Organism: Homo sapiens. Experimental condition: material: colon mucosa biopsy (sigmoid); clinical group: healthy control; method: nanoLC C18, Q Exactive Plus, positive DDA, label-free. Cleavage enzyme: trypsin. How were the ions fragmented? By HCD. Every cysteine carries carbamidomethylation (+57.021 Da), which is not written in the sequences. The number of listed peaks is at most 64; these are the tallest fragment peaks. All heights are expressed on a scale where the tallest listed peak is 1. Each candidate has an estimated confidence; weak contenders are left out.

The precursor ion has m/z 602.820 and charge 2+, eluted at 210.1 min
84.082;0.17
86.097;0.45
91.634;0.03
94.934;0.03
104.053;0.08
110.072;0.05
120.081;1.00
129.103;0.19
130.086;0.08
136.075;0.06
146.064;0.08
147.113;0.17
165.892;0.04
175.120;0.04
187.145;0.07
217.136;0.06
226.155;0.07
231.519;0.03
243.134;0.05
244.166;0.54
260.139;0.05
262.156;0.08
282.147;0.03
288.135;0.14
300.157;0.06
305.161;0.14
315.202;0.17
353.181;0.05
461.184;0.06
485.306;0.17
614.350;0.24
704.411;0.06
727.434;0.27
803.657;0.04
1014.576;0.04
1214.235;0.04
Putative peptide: (carb)-MFRIEGLAPK
Estimated probability: 90%
Mods: carbamylation on the N-terminus
Chemical formula: C54H89N15O14S
Calculated mass: 1203.6434 Da
Intensity explained: 76%
Bonds covered: 6 of 9
Protein's organism: Homo sapiens
Neutral mass: 1203.625 Da
Marked peaks: y1 at 147.113 | y2 at 244.166 | y3 at 315.202 | y5 at 485.306 | y6 at 614.350 | y7 at 727.434 | y1-H2O at 129.103 | y1-NH3 at 130.086 | y2-H2O at 226.155 | internal-IE at 243.134 | internal-IEG-H2O at 282.147 | internal-IEG at 300.157 | K-NH3 immonium at 84.082 | L/I immonium at 86.097 | M immonium at 104.053 | F immonium at 120.081